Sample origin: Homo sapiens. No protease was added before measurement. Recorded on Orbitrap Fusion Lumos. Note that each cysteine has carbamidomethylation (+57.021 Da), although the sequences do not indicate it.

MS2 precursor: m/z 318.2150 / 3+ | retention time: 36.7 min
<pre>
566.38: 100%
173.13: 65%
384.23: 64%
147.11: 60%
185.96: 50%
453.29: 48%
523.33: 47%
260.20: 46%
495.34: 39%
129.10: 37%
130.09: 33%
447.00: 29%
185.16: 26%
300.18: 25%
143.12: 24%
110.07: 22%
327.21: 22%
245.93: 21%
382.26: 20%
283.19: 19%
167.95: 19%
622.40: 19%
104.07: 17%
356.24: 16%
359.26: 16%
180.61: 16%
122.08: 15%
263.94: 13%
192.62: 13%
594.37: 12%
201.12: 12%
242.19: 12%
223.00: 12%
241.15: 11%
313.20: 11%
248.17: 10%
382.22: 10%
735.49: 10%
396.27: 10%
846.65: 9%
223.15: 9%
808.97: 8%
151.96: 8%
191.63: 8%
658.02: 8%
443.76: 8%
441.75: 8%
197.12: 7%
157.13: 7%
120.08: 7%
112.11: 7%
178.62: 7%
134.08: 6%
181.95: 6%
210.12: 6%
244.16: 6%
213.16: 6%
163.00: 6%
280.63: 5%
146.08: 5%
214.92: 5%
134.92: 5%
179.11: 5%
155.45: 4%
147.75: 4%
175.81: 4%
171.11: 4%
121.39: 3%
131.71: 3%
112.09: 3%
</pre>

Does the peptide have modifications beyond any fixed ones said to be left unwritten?
Modifications to report: none.

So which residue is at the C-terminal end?
Lysine, written K.

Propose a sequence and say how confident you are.
AVRGPIVLK (99%)

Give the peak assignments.
112.09 [imm(R-NH3)], 129.10 [y1-H2O], 130.09 [y1-NH3], 143.12 [a2], 147.11 [y1], 171.11 [b2], 192.62 [b4++], 241.15 [b5++], 242.19 [y2-H2O], 260.20 [y2], 313.20 [int VRG], 327.21 [b3], 356.24 [a4], 359.26 [y3], 384.23 [b4], 566.38 [a6], 594.37 [b6]

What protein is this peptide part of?
Alanine aminotransferase 2 (GPT2, Q8TD30), residues 63 to 71.

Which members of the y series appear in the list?
y1, y2 and y3.

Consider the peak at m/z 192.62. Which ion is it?
It is b4++ at m/z 192.62: the first 4 residues (AVRG), charge 2+.

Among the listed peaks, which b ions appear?
b2, b3, b4, b5 and b6.